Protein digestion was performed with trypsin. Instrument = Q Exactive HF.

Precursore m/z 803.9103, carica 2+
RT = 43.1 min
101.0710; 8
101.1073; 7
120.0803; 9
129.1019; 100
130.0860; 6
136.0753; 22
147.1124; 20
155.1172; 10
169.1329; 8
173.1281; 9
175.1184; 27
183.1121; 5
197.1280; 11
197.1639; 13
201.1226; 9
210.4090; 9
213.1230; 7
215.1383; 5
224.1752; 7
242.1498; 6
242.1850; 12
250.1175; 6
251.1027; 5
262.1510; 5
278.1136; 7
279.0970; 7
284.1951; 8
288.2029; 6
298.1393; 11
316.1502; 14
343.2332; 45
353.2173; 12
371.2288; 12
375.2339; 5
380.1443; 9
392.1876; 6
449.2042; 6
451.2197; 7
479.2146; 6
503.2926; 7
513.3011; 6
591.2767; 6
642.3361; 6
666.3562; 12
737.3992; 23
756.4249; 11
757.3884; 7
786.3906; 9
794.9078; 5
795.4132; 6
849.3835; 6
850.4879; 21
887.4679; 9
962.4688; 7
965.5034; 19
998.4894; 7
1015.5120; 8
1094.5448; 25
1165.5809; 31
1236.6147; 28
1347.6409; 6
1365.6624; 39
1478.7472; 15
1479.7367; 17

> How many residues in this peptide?
Residue count: 14.

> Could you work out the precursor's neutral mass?
1605.806 Da, where the mass equals 2 times (m/z − 1.00728).

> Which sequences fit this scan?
{"VTDYLQMGQEVPVK": "99%"}

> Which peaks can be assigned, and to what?
- 147.1124: y1
- 343.2332: y3
- 756.4249: y7
- 887.4679: y8
- 1015.5120: y9
- 201.1226: b2
- 316.1502: b3
- 479.2146: b4
- 129.1019: y1-H2O
- 130.0860: y1-NH3
- 998.4894: y9-NH3
- 183.1121: b2-H2O
- 298.1393: b3-H2O
- 173.1281: a2
- 451.2197: a4
- 794.9078: precursor-H2O²⁺
- 380.1443: TDY internal
- 101.0710: Q immonium
- 101.1073: K immonium
- 136.0753: Y immonium
- 795.4132: precursor-H2O²⁺ 13C

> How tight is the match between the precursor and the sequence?
The theoretical value, m/z 803.9109, yields a relative error of -0.7 ppm.

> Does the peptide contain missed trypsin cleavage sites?
No.

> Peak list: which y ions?
y1, y3, y7, y8 and y9.